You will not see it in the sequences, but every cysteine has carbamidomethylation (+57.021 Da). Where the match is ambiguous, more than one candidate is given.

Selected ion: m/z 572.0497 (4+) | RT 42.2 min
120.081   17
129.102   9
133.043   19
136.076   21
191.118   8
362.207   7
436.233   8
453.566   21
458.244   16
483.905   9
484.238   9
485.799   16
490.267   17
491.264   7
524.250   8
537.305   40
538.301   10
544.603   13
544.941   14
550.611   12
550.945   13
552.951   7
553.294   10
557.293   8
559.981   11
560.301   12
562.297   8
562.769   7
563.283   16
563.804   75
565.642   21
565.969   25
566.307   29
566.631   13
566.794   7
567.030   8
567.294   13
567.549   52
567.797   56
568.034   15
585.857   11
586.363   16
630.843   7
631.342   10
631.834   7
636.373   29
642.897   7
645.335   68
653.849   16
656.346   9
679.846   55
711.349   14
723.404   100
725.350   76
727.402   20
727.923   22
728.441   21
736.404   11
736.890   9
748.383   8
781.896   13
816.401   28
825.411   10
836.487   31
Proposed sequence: ARSLVHDTVFYCLSVYQVK 0.90
Calculated monoisotopic mass: 2284.1674 Da
Precursor mass error: +1.0 ppm
Explained intensity: 55%
Precursor neutral mass: 2284.170 Da
Peak assignments: immonium F (120.081) | y1-18 (129.102) | immonium C(cam) (133.043) | immonium Y (136.076) | y6^2 (362.207) | b12^3 (483.905) | b12^3 M+1 (484.238) | b9^2 (490.267) | y4 (537.305) | b14^3 (550.611) | b14^3 M+1 (550.945) | b10^2 (563.804) | prec-18^4 (567.549) | prec-17^4 (567.797) | y5 (636.373) | b11^2 (645.335) | y6 (723.404) | b12^2 (725.350) | b13^2 (781.896) | b14-18^2 (816.401) | b14^2 (825.411) | y7 (836.487)

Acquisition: Experimental condition: run type: standard. Fragmentation by HCD. No biological sample was used; the peptides were synthesised.